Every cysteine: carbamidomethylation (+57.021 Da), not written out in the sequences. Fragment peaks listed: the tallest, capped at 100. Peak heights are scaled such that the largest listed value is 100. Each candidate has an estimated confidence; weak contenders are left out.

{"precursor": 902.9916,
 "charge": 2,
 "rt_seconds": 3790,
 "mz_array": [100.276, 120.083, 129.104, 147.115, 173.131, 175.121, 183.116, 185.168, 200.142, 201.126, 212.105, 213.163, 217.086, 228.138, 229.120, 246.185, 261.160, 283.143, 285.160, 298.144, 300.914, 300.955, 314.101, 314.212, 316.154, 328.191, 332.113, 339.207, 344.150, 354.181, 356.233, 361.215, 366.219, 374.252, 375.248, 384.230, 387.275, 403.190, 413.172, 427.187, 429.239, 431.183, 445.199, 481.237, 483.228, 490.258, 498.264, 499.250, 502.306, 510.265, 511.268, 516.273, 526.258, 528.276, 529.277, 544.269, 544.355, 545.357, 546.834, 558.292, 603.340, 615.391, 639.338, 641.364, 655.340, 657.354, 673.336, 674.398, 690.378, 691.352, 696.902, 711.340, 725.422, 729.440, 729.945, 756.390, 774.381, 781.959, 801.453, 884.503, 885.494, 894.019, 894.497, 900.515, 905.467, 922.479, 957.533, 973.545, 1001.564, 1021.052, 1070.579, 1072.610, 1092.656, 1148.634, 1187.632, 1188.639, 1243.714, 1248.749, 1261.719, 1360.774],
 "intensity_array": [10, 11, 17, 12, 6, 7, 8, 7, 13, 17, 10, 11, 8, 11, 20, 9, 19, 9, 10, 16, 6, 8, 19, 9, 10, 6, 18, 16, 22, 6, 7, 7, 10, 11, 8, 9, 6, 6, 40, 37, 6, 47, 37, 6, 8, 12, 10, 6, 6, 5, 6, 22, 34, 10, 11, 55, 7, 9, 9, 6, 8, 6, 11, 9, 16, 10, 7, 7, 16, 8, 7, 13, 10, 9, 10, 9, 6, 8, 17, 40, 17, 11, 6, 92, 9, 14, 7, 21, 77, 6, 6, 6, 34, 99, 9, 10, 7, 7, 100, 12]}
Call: IDDTVLFTPLSLEDVK (confidence 99%)
Mods: none; Molecular formula: C82H133N17O28; Monoisotopic mass: 1803.9506 Da; Precursor error: +10.0 ppm; Explained intensity: 57%; Bonds covered: 13 of 15; Protein's organism: Carnobacterium maltaromaticum; Observed mass: 1803.969 Da
Fragment matches:
m/z 1261.72: y(11)
m/z 1148.63: y(10)
m/z 900.52: y(8)
m/z 1001.56: y(9)
m/z 544.27: b(5)
m/z 431.18: internal-DDTV
m/z 445.20: b(4)
m/z 427.19: b(4)-H2O
m/z 526.26: b(5)-H2O
m/z 344.15: b(3)
m/z 516.27: a(5)
m/z 229.12: b(2)
m/z 314.10: internal-DDT-H2O
m/z 332.11: internal-DDT
m/z 129.10: y(1)-H2O
m/z 201.13: a(2)
m/z 655.34: internal-PLSLED
m/z 690.38: y(6)
m/z 1360.77: y(12)
m/z 490.26: y(4)
m/z 147.12: y(1)
m/z 120.08: Imm-F
m/z 213.16: internal-VL
m/z 639.34: b(6)-H2O
m/z 657.35: b(6)
m/z 316.15: a(3)
m/z 905.47: b(8)
m/z 246.19: y(2)
m/z 314.21: internal-TVL
m/z 603.34: y(5)
m/z 217.09: internal-DT
m/z 361.22: y(3)
m/z 185.17: internal-VL-CO
m/z 1243.71: y(11)-H2O
m/z 429.24: internal-DTVL

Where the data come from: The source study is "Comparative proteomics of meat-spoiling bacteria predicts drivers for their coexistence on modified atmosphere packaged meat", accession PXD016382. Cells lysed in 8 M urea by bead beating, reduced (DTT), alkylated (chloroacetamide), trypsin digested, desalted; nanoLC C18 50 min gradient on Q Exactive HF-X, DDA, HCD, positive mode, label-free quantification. Sample details: material: bacterial cells; medium: meat simulation medium; time: exponential growth phase. The proteins had been digested by trypsin. The spectra come from Q Exactive HF-X, and fragmentation was by HCD.